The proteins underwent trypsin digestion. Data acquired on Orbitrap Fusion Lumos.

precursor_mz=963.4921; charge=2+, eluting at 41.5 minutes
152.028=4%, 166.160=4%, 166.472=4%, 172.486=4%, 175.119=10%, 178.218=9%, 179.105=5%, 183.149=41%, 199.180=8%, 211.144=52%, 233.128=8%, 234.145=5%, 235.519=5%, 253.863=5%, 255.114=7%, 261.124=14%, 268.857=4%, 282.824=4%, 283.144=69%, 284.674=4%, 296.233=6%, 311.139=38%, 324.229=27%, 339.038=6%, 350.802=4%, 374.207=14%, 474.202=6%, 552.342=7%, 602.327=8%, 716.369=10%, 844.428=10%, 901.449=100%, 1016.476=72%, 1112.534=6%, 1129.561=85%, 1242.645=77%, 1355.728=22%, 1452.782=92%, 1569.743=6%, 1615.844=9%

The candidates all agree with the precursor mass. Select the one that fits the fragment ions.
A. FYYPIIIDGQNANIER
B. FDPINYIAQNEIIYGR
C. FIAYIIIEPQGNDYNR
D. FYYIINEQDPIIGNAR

A, that is, FYYPIIIDGQNANIER.

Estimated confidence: very strong, 99%
Annotation: 901.449 -> y8 | 1452.782 -> y13 | 1129.561 -> y10 | 1242.645 -> y11 | 1016.476 -> y9 | 283.144 -> a2 | 211.144 -> PI internal | 183.149 -> PI-CO internal | 311.139 -> b2 | 324.229 -> PII internal | 1355.728 -> y12 | 374.207 -> YPI internal | 261.124 -> YP internal | 716.369 -> y6 | 175.119 -> y1 | 844.428 -> y7 | 1615.844 -> y14 | 602.327 -> y5 | 233.128 -> YP-CO internal | 552.342 -> PIIID internal | 474.202 -> b3 | 1112.534 -> y10-NH3